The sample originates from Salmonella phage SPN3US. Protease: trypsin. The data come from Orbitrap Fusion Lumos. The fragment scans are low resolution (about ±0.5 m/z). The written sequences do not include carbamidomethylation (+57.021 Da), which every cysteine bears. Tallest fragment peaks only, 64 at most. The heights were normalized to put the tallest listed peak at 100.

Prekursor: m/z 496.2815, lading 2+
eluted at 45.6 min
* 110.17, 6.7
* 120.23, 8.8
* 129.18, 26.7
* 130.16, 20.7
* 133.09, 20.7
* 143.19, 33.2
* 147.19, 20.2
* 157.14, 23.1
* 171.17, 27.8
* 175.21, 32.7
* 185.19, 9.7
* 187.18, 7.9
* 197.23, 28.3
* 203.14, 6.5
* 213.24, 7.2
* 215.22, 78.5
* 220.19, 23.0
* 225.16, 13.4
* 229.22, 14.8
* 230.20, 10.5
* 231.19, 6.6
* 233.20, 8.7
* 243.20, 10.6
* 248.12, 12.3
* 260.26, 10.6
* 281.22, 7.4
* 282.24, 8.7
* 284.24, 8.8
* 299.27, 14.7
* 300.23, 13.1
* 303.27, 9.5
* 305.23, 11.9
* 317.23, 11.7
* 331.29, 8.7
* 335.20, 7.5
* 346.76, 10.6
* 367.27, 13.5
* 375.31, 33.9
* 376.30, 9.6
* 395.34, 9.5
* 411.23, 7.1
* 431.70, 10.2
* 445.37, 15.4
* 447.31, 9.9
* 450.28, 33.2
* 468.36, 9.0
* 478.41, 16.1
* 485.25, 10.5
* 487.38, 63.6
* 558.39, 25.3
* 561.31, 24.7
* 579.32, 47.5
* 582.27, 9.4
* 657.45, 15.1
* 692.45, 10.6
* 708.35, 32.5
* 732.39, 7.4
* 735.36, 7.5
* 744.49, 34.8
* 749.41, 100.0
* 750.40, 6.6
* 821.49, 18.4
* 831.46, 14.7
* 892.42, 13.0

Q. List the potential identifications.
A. {"EIGLEFKR": "99%"}

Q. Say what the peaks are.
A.
- 120.23: Imm-F
- 157.14: y1-H2O
- 175.21: y1
- 215.22: a2
- 225.16: b2-H2O
- 243.20: b2
- 281.22: y4-H2O^2
- 282.24: b3-H2O
- 303.27: y2
- 346.76: y5^2
- 375.31: y6^2
- 395.34: b4-H2O
- 450.28: y3
- 487.38: precursor-H2O^2
- 561.31: y4-H2O
- 579.32: y4
- 692.45: y5
- 732.39: y6-NH3
- 749.41: y6
- 750.40: y6 isotope

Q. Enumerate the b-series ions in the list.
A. b2.

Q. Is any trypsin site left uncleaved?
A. Missed after K7; count 1.

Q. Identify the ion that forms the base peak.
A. The peak at m/z 749.41 belongs to y6, i.e. the last 6 residues (GLEFKR), charge 1+.

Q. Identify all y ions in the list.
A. y1, y2, y3, y4, y5 and y6.